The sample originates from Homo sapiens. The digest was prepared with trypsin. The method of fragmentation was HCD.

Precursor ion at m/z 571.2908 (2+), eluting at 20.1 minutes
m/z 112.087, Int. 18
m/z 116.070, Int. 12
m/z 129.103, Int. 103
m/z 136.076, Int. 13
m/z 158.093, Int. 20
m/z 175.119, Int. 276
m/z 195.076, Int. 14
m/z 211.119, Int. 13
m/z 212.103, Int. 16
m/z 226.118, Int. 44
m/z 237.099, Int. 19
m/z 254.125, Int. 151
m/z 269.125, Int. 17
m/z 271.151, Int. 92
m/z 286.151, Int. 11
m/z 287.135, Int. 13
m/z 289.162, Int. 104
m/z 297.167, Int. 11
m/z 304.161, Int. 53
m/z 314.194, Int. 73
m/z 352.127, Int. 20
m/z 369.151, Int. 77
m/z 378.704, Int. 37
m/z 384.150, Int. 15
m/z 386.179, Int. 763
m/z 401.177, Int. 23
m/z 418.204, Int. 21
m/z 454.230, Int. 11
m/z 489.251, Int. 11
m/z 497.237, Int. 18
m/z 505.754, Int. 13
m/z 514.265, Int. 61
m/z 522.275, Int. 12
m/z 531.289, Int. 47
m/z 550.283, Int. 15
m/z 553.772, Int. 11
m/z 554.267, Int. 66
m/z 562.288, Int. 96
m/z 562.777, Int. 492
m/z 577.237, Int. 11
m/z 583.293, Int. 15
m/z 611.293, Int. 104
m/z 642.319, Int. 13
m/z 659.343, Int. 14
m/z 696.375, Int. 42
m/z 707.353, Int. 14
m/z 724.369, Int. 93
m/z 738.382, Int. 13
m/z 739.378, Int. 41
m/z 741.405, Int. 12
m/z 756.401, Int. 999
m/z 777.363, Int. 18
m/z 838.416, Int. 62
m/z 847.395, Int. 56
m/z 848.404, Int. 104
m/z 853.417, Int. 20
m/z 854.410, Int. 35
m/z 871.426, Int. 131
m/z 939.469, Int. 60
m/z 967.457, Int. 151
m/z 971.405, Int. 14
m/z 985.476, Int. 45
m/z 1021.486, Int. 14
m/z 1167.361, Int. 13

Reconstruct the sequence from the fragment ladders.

Given a precursor m/z of 571.2908 and a charge of 2+, the neutral mass equals 1140.567 Da.

Here is the y series, read from the C-terminus and starting from water plus a proton (19.018):
y1 175.119: +156.101 = R
y2 304.161: +129.042 = E
y3 418.204: +114.043 = N
y4 531.289: +113.085 = L/I
y5 659.343: +128.054 = Q
y6 756.401: +97.058 = P
y7 871.426: +115.025 = D
How far from the last y ion to MH+? 270.15 = tentatively N + R, order unknown

Start at 1.007 (a proton) and follow the b series from the N-terminus:
b2 271.151: +270.144 = tentatively N + R, order unknown
b3 386.179: +115.028 = D
b5 611.293: +225.114 = tentatively P + Q, order unknown
b6 724.369: +113.076 = L/I
b7 838.416: +114.047 = N
b8 967.457: +129.041 = E
Going from the last b ion to the whole peptide (MH+ minus water): 156.11 = R

Sequence with mass gaps: <gap 270.144>DPQLNER. Mass does not tell L from I, so L stands for either.

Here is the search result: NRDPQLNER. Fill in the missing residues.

270.144 = NR (calculated 270.144)
Peptide mass: 1140.564 Da (calculated).

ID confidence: 99%
Peaks accounted for: 175.119: y(1)+ | 304.161: y(2)+ | 418.204: y(3)+ | 531.289: y(4)+ | 659.343: y(5)+ | 756.401: y(6)+ | 378.704: y(6)++ | 871.426: y(7)+ | 514.265: y(8)++ | 271.151: b(2)+ | 386.179: b(3)+ | 611.293: b(5)+ | 724.369: b(6)+ | 838.416: b(7)+ | 967.457: b(8)+ | 158.093: y(1)-NH3+ | 286.151: y(2)-H2O+ | 287.135: y(2)-NH3+ | 401.177: y(3)-NH3+ | 642.319: y(5)-NH3+ | 738.382: y(6)-H2O+ | 739.378: y(6)-NH3+ | 853.417: y(7)-H2O+ | 854.410: y(7)-NH3+ | 505.754: y(8)-NH3++ | 254.125: b(2)-NH3+ | 369.151: b(3)-NH3+ | 707.353: b(6)-NH3+ | 583.293: a(5)+ | 696.375: a(6)+ | 939.469: a(8)+ | 562.288: precursor-H2O++ | 562.777: precursor-NH3++ | 226.118: internal-PQ | 454.230: internal-DPQL | 112.087: imm. R-NH3